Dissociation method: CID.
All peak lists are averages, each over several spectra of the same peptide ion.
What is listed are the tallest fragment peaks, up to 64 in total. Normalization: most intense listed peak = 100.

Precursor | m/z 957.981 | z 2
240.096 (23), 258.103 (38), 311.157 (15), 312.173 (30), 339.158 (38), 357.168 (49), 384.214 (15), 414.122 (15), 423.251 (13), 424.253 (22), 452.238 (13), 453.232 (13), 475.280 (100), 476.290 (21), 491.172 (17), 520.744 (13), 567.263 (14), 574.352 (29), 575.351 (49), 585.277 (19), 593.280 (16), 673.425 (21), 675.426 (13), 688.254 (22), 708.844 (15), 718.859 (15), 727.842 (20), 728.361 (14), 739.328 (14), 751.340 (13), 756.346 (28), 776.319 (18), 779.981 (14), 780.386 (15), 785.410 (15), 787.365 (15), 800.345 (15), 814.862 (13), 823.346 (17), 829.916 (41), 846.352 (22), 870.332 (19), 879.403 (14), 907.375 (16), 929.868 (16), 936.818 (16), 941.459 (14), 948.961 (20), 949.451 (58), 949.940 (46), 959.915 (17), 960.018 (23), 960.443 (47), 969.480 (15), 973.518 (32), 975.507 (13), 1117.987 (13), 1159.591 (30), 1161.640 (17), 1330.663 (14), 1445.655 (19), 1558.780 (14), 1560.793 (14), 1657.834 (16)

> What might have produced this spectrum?
EQVIDGNWDNAVVTLNK
Estimated probability: 99%

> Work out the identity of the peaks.
  475.28 y4
  949.45 prec-NH3(2+)
  357.17 b3
  949.94 prec-NH3(2+) isotope
  258.10 b2
  339.16 b3-H2O
  973.52 y9
  1159.59 y10
  574.35 y5
  756.35 b7
  240.10 b2-H2O
  476.29 y4 isotope
  673.43 y6
  948.96 prec-H2O(2+)
  585.28 b5
  1445.66 y13
  1657.83 y15
  384.21 internal-NAVV
  739.33 b7-NH3
  1330.66 y12
  567.26 b5-H2O
  1558.78 y14
  453.23 b4-NH3
  452.24 b4-H2O

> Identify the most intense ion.
The peak at m/z 475.280 belongs to y4, i.e. the last 4 residues (TLNK), charge 1+.